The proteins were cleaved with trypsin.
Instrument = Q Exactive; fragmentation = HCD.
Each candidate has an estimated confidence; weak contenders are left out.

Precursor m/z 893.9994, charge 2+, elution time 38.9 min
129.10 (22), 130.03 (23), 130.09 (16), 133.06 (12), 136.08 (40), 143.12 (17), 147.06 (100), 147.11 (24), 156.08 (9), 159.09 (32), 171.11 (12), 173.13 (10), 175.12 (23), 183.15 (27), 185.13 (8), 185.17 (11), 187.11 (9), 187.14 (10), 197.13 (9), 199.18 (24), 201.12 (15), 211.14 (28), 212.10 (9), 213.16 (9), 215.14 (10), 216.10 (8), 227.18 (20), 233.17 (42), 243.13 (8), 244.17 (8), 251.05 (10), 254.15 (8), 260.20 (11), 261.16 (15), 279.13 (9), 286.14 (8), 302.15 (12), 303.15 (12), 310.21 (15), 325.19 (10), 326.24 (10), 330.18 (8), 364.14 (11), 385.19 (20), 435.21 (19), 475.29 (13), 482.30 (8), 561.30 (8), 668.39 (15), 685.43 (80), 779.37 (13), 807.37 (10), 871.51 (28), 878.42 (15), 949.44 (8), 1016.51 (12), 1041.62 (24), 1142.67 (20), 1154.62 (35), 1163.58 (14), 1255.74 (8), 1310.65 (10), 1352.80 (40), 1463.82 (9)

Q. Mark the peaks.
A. 685.43: y6, 233.17: a2, 1352.80: y12, 159.09: immonium W, 871.51: y7, 147.11: y1, 1041.62: y9, 129.10: y1-H2O, 1142.67: y10, 385.19: int. IC[Propionamide]P, 435.21: b3, 130.09: y1-NH3, 261.16: b2, 668.39: y6-NH3, 475.29: y4, 260.20: y2, 325.19: int. PIN, 482.30: int. PLTGL, 1255.74: y11

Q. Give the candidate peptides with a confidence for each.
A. FIC[Propionamide]PLTGLWPINTLK (0.99)

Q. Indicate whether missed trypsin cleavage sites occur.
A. No.

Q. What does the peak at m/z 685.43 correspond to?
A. The peak at m/z 685.43 is assigned to y6, which represents the last 6 residues (PINTLK), charge 1+.